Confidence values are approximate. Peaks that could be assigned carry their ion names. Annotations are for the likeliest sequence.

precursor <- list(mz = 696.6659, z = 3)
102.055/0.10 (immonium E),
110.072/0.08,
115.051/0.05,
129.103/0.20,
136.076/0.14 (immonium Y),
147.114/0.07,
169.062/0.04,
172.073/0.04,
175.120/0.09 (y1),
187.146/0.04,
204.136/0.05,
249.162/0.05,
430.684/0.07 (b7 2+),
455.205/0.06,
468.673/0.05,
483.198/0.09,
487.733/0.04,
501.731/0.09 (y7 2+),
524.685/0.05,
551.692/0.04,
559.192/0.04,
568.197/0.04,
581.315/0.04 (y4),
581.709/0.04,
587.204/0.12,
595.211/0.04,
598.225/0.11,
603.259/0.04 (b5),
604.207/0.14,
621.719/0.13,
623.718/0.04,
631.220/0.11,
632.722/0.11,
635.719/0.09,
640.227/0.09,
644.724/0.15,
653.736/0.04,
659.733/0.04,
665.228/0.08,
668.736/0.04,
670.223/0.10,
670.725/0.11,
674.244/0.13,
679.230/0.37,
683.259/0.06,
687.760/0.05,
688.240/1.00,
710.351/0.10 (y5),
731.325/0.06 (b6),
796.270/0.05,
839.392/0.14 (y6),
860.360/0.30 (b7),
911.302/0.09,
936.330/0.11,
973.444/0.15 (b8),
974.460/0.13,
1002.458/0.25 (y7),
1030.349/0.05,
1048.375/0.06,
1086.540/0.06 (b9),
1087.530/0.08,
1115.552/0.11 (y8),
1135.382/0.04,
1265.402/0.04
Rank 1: MRDAEQEIIYEEYKDR
Assignment confidence: confident
Other candidates: none in contention
Modified residues: none
Formula: C89H138N24O32S
Error: +6.2 ppm
Backbone bonds with an ion: 9 of 15
Protein match: Transcription termination/antitermination protein NusA (nusA, A0A4P6HLR2)
Measured neutral mass: 2086.976 Da

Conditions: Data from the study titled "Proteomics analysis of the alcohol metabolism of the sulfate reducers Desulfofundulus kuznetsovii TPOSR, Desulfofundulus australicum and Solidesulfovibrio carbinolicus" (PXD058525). The sample: material: cells; genotype: wild type; treatment: electron donor: methanol; dose: 20 mM; medium: sulfate basal medium with cobalt and vitamin B12; time: mid-exponential phase. Proteins were cut into peptides with trypsin. For these measurements the instrument was Orbitrap Exploris 480 and fragmentation was done by HCD.